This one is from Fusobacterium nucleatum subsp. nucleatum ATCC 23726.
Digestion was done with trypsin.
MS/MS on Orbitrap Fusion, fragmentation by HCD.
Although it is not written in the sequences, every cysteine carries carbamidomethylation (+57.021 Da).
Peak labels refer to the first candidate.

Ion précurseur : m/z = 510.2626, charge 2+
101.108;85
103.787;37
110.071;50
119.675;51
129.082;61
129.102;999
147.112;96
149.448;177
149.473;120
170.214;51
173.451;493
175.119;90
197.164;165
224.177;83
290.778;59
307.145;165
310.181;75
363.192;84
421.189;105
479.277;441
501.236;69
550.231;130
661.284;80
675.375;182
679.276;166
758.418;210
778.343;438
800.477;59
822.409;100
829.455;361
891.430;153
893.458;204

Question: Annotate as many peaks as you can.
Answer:
147.11 y1
307.15 y2
421.19 y3
550.23 y4
679.28 y5
778.34 y6
891.43 y7
129.10 y1-H2O
224.18 b2-H2O
101.11 a1

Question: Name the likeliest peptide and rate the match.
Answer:
  KIVEENCK (high)

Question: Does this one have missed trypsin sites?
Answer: Uncut after K1; total 1.

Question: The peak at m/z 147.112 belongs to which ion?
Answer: The ion y1 gives the peak at m/z 147.112; it corresponds to the last residue (K), charge 1+.

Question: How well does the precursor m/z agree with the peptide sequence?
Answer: The m/z calculates to 510.2631, so the error is -1.1 ppm.